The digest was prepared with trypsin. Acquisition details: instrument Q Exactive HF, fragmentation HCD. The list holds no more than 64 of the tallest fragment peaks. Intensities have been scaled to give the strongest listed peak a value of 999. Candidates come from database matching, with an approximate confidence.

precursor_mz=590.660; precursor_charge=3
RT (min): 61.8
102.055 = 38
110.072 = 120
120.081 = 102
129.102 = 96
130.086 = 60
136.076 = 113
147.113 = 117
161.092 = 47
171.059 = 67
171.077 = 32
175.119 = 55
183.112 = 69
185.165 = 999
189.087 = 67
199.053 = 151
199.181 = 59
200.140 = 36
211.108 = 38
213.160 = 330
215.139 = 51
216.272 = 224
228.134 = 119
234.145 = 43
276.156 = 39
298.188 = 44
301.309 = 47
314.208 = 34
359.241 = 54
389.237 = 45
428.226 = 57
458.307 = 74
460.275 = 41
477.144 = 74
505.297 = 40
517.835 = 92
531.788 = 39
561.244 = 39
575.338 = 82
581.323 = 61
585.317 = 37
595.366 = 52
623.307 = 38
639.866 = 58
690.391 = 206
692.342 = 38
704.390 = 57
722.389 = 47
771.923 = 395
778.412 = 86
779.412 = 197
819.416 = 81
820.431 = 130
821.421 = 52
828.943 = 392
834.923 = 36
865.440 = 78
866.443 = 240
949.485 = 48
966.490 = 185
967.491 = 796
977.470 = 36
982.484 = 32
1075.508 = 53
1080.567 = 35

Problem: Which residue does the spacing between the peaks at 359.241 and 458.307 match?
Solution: The spacing comes out at 99.066. That corresponds to valine (V), residue mass 99.068.

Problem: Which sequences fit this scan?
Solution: {"INYTEDRAVLHVALR": 0.99}

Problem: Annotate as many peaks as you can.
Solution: 175.119 -> y1 +R | 359.241 -> y3 +AL | 458.307 -> y4 +V | 595.366 -> y5 +H | 298.188 -> y5^2+ | 517.835 -> y9^2+ | 639.866 -> y11^2+ +ED | 690.391 -> y12^2+ +T | 771.923 -> y13^2+ +Y | 828.943 -> y14^2+ +N | 228.134 -> b2 +IN | 820.431 -> y14-NH3^2+ | 211.108 -> b2-NH3 | 200.140 -> a2 | 102.055 -> Imm-E | 110.072 -> Imm-H | 136.076 -> Imm-Y

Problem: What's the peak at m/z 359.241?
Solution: It is y3 at m/z 359.241: the last 3 residues (ALR), charge 1+.